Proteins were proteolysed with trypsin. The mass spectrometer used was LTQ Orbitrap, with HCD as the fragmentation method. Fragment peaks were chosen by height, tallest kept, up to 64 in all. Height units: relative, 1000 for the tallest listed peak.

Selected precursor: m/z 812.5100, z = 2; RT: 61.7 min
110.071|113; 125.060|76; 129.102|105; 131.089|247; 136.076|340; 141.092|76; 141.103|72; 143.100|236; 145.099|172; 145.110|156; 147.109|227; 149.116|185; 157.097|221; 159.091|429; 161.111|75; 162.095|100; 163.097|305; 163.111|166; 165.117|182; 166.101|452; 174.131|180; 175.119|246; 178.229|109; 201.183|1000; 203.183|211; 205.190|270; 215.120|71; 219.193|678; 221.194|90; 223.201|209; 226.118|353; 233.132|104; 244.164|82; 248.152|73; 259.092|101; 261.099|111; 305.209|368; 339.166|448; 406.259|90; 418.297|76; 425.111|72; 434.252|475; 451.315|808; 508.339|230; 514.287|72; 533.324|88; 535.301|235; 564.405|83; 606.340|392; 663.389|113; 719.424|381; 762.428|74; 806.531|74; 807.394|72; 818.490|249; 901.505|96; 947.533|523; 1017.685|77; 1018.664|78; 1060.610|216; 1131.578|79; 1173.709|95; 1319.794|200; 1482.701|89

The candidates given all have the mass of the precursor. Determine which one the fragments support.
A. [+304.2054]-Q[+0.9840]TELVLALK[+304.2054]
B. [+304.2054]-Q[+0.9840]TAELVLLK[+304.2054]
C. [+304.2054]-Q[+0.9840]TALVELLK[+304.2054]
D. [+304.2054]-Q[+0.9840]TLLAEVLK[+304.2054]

The answer is C, [+304.2054]-Q[+0.9840]TALVELLK[+304.2054]. b and y ions matched: 6 for A, 9 for B, 12 for C and 6 for D.

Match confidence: 99%
Fragment assignments: 451.315 is y1 | 947.533 is b6 | 434.252 is b1 | 606.340 is b3 | 719.424 is b4 | 305.209 is whole tag | 818.490 is b5 | 535.301 is b2 | 1060.610 is b7 | 1173.709 is b8 | 406.259 is a1 | 564.405 is y2 | 1018.664 is y6 | 806.531 is y4